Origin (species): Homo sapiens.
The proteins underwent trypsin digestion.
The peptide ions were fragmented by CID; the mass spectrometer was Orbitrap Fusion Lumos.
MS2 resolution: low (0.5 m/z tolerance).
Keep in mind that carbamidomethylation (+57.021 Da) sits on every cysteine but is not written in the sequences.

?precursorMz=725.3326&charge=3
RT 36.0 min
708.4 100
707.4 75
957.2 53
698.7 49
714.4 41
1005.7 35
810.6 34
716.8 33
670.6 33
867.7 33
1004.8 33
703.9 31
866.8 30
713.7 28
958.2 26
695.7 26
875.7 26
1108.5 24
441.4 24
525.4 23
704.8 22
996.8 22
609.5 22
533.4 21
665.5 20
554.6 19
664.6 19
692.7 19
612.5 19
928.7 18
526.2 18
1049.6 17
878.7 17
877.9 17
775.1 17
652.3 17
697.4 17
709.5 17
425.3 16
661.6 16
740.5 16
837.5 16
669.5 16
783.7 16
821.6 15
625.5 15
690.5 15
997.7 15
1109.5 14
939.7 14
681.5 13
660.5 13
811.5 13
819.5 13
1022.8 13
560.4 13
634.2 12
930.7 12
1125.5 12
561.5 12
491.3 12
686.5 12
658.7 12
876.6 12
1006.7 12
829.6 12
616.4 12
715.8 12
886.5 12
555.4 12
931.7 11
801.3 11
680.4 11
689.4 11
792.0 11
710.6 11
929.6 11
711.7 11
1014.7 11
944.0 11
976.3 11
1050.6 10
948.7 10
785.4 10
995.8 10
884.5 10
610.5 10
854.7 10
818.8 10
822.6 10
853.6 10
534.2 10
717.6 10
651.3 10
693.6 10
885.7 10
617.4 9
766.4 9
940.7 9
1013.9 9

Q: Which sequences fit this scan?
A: M[+15.9949]NGTLDHPDQPDLDAIKMF
Match confidence: near certain, 99%

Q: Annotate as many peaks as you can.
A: 425.3 [y3], 525.4 [y9^2], 533.4 [b5], 609.5 [y5], 610.5 [y5 M+1], 669.5 [b12^2], 785.4 [b7], 818.8 [b15^2], 821.6 [y14^2], 837.5 [y7], 875.7 [b16^2], 928.7 [y16^2], 939.7 [b17^2], 957.2 [y17^2], 1004.8 [b18^2], 1049.6 [y9], 1050.6 [y9 M+1], 1125.5 [b10]